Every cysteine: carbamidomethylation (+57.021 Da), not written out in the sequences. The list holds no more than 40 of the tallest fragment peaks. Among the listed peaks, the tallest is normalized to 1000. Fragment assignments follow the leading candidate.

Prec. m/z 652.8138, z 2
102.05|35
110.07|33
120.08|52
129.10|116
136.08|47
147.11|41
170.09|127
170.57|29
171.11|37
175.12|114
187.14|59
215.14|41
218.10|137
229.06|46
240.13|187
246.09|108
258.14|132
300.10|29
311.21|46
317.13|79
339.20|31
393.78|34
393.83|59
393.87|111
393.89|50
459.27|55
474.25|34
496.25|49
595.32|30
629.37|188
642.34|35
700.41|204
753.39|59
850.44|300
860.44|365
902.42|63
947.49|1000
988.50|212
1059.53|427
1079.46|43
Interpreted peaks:
175.12  y1 +R
459.27  y4 +GNL
629.37  y6 +GL
700.41  y7 +A
860.44  y8 +C
988.50  y9 +Q
1059.53  y10 +A
246.09  b2 +NM
317.13  b3 +A
229.06  b2-NH3
300.10  b3-NH3
218.10  a2
Leading candidate: NMAQCAGLGNLR
Estimated confidence: 99%
Molecular formula: C51H89N19O17S2; Mass error: +0.4 ppm; Explained intensity: 41%; Source protein: Solute carrier family 12 member 6 (A0A5K4F357); Residues: 755-766
Further peaks fit a co-eluting peptide: LGSVPPSAVGTYR, 2+, precursor 652.35. Ions: b2 171.11, b3 258.14, y4 496.25, y5 595.32, y7 753.39, y8 850.44, y9 947.49

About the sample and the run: The sample material stems from Schistosoma mansoni. Recorded for this sample: material: esophageal fragment of adult worm; time: adult, 45 days after mouse infection. Digestion of the proteins employed trypsin. These spectra were measured on Q Exactive HF.